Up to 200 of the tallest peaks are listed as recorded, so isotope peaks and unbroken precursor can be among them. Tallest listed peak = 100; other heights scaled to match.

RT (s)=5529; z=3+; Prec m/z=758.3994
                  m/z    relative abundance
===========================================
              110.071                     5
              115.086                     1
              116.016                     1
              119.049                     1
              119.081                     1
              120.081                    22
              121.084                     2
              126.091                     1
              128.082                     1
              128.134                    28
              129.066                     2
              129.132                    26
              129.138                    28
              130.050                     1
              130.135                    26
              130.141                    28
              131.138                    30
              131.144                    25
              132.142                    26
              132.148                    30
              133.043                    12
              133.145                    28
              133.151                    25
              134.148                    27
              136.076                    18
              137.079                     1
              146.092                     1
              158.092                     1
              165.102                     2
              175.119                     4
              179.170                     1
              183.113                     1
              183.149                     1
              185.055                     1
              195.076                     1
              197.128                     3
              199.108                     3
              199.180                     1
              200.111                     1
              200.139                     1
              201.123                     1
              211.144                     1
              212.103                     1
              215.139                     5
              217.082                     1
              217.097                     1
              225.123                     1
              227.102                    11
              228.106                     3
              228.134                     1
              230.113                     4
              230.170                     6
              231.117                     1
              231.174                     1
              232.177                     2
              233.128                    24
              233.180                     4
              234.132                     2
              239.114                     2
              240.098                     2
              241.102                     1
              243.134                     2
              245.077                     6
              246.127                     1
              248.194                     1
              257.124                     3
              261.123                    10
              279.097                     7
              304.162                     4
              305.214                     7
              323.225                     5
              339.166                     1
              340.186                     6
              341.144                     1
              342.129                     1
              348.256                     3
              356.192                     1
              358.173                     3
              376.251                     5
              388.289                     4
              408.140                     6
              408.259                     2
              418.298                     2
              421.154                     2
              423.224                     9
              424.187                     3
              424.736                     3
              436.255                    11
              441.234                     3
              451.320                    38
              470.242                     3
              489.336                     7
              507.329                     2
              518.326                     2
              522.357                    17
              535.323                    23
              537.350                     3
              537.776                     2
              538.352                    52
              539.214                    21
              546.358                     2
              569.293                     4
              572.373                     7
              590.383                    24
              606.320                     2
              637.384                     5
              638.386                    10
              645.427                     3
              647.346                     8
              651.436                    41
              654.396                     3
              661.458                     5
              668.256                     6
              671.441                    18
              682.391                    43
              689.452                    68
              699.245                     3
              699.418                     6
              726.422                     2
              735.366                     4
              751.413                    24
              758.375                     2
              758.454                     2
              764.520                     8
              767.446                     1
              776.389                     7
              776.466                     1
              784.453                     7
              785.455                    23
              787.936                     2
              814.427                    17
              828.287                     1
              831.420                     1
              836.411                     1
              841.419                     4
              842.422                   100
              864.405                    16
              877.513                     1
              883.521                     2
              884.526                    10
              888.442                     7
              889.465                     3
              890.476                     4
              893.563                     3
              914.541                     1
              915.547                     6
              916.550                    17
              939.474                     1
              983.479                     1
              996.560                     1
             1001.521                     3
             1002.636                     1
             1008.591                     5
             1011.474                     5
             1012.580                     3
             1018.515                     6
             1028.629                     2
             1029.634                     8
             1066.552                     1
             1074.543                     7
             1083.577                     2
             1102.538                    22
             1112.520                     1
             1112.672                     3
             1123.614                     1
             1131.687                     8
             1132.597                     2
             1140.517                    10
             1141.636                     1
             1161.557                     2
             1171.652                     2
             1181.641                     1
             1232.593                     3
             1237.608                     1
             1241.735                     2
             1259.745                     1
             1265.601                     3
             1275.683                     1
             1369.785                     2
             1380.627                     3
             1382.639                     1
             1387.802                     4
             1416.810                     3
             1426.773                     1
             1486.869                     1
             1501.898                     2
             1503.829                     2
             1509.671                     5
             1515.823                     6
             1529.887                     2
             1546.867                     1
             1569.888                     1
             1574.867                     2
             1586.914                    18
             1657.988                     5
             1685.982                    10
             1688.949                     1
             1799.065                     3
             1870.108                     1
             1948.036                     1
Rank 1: [+304.2071]-MVFC[+57.0215]PYYDEILSK[+304.2071] (0.99)
Modified residues: a TMTpro tag on the N-terminus, carbamidomethylation on C4 and a TMTpro tag on K13; Calculated monoisotopic mass: 2272.1769 Da; Error: -0.2 ppm; Bond coverage: 12 of 12; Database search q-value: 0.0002; Protein's organism: Rattus norvegicus; Observed mass: 2272.176 Da; Order not fixed by the main ion series: none
Annotation: [(120.081, "imm. F"), (121.084, "imm. F+i"), (128.134, "tag reporter"), (129.132, "tag reporter"), (129.138, "tag reporter"), (130.135, "tag reporter"), (130.141, "tag reporter"), (131.138, "tag reporter"), (131.144, "tag reporter"), (132.142, "tag reporter"), (132.148, "tag reporter"), (133.043, "imm. C(cam)"), (133.145, "tag reporter"), (133.151, "tag reporter"), (134.148, "tag reporter"), (136.076, "imm. Y"), (137.079, "imm. Y+i"), (305.214, "cleaved tag"), (408.140, "internal YDE"), (408.259, "a1"), (421.154, "internal C[+57.0215]PY"), (424.187, "internal PYY"), (436.255, "b1"), (451.320, "y1"), (507.329, "a2"), (535.323, "b2"), (538.352, "y2"), (539.214, "internal PYYD"), (651.436, "y3"), (654.396, "a3"), (668.256, "internal PYYDE"), (682.391, "b3"), (764.520, "y4"), (814.427, "a4"), (842.422, "b4"), (893.563, "y5"), (939.474, "b5"), (1008.591, "y6"), (1074.543, "a6"), (1102.538, "b6"), (1171.652, "y7"), (1237.608, "a7"), (1265.601, "b7"), (1380.627, "b8"), (1509.671, "b9")]

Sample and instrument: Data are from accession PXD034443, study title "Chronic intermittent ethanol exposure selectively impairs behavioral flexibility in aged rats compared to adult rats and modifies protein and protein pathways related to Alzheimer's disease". The analysed material came from Rattus norvegicus. Recorded for this sample: material: hippocampus; time: aged (70 weeks old at start); tmt mix: ethanol gavage and water gavage rats; fraction: 11. The sample was digested using trypsin. Spectra were acquired on Q Exactive HF.